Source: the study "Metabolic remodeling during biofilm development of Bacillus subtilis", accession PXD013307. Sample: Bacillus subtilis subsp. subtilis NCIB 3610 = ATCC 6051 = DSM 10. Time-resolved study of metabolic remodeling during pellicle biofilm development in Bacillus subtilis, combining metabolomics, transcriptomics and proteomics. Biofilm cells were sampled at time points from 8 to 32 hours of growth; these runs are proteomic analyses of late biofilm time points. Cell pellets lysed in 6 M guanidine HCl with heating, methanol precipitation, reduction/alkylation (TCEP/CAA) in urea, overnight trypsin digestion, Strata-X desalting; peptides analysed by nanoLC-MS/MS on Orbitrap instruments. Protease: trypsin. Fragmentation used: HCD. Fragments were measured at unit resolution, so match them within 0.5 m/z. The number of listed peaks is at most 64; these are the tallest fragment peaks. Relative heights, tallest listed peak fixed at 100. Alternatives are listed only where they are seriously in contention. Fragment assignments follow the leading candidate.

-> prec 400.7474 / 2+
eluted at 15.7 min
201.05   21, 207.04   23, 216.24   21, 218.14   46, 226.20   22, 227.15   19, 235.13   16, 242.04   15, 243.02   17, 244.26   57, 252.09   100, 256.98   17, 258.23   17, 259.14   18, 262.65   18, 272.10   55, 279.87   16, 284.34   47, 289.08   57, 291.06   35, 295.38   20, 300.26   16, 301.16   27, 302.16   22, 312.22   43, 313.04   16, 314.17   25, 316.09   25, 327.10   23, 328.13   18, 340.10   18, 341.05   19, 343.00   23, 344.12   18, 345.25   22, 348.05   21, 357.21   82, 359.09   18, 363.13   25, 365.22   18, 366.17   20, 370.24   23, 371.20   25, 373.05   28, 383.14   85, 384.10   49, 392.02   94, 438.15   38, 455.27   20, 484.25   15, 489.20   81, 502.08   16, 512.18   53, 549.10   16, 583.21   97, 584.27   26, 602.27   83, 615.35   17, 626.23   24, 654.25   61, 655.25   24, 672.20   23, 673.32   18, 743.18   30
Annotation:
  218.14 y2 +AK
  289.08 y3 +A
  489.20 y5 +AE
  602.27 y6 +I
  312.22 b2 +K[Butyryl]I
  383.14 b3 +A
  512.18 b4 +E
  583.21 b5 +A
  654.25 b6 +A
  365.22 b3-H2O
  366.17 b3-NH3
  392.02 precursor-H2O++
  655.25 b6 isotope
Candidate: K[Butyryl]IAEAAK, probability 90%
Molecular formula: C36H65N9O11; Theoretical neutral mass: 799.4804 Da; Explained intensity: 36%; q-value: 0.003; Protein match: Uncharacterized oxidoreductase YkwC (ykwC, O34948); Residues: 105-111; Neutral mass: 799.480 Da